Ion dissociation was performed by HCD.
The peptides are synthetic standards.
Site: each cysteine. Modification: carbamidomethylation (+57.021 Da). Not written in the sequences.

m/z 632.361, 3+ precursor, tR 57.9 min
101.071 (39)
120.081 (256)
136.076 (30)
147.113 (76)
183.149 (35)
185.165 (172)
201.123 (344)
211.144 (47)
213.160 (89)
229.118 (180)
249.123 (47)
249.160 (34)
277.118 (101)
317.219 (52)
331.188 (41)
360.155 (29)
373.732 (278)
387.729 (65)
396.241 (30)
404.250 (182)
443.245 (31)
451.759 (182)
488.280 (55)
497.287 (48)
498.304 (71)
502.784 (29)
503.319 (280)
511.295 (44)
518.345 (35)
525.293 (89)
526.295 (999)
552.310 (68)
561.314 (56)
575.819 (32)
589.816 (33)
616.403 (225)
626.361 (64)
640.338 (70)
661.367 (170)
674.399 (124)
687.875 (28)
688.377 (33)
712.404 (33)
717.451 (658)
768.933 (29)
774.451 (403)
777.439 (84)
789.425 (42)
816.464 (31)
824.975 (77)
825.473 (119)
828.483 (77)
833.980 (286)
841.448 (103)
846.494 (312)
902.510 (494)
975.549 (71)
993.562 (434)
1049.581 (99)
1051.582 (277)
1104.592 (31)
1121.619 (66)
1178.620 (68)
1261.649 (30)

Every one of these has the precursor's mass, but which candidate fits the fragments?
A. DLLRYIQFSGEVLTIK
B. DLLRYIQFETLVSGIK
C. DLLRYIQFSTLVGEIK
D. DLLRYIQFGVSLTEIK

Option B: DLLRYIQFETLVSGIK. The number of matched b and y ions is 18 for A, 26 for B, 18 for C and 18 for D.

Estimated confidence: 99%
Ions assigned: y1 (147.113), y3 (317.219), y4 (404.250), y5 (503.319), y6 (616.403), y7 (717.451), y8 (846.494), y9 (993.562), y9++ (497.287), y10 (1121.619), y10++ (561.314), y13++ (777.439), y14++ (833.980), b2 (229.118), b4 (498.304), b5 (661.367), b5++ (331.188), b6 (774.451), b6++ (387.729), b7 (902.510), b7++ (451.759), b8 (1049.581), b8++ (525.293), b9 (1178.620), b9++ (589.816), b10++ (640.338), y8-H2O (828.483), y9-H2O (975.549), y9-H2O++ (488.280), y10-NH3 (1104.592), y10-H2O++ (552.310), y14-H2O++ (824.975), y14-NH3++ (825.473), b7-NH3++ (443.245), b10-H2O (1261.649), b11-H2O++ (687.875), a2 (201.123), prec-H2O+++ (626.361), LV-CO internal (185.165), LV internal (213.160), FE-CO internal (249.123), FE internal (277.118), Q immonium (101.071), F immonium (120.081), Y immonium (136.076), b11-H2O++ isotope (688.377)